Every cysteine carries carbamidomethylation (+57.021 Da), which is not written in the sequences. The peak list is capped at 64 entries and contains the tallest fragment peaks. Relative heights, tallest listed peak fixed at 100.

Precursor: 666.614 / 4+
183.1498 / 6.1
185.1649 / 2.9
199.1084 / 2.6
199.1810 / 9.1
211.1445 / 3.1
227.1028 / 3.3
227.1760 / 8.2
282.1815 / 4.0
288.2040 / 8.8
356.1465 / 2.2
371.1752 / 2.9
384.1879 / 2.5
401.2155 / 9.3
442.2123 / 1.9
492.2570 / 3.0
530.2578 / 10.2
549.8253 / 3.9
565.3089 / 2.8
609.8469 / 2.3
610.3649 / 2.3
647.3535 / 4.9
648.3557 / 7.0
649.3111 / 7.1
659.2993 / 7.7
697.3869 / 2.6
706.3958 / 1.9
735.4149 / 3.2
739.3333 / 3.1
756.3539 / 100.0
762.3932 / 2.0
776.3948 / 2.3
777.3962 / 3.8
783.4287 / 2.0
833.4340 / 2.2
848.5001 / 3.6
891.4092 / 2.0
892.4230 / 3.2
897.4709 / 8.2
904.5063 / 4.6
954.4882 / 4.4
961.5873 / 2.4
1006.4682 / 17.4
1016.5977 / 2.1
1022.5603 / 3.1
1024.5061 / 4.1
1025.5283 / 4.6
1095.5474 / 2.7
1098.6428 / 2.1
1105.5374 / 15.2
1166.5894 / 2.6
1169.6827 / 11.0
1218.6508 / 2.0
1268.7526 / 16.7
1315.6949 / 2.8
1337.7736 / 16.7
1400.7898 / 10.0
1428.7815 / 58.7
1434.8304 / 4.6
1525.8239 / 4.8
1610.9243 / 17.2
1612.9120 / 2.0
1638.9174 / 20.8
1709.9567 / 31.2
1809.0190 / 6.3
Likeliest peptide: LGSVAHAVLLHAVCPIAVVPEEPER
P(correct): 0.99
Mods: only the fixed ones; Molecular formula: C119H195N33O34S; Cleavages seen: 16 of 24; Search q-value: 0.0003; Protein: Universal stress protein (SRIMR7_28480, A0ABY3Z7H1); Residues: 278-302; Precursor neutral mass: 2662.427 Da; Order not fixed by the main ion series: L1-H6, A7-V8, P23-R25
Fragment matches: [(756.3539, "y6"), (1428.7815, "b14"), (1709.9567, "b17"), (1638.9174, "b16"), (1610.9243, "a16"), (1268.7526, "b13"), (1169.6827, "b12"), (530.2578, "y4"), (1400.7898, "a14"), (401.2155, "y3"), (199.1810, "int(LL-CO)"), (227.1760, "int(LL)"), (659.2993, "y5"), (1809.0190, "b18"), (183.1498, "int(PI-CO)"), (1525.8239, "b15"), (1025.5283, "y9"), (954.4882, "y8"), (282.1815, "int(PIA)"), (549.8253, "b11(2+)"), (848.5001, "b9"), (227.1028, "int(PE)"), (735.4149, "b8"), (211.1445, "int(PI)"), (739.3333, "y6-NH3"), (371.1752, "int(CPI)"), (565.3089, "b6"), (199.1084, "int(PE-CO)"), (384.1879, "y3-NH3"), (961.5873, "b10"), (356.1465, "int(PEE)"), (1098.6428, "b11"), (442.2123, "int(CPIA)")]

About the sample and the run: Sample organism: Streptomyces rimosus subsp. rimosus. Protease: trypsin. Source instrument: Q Exactive HF. The software merged each recognised isotope cluster into one peak at charge 1.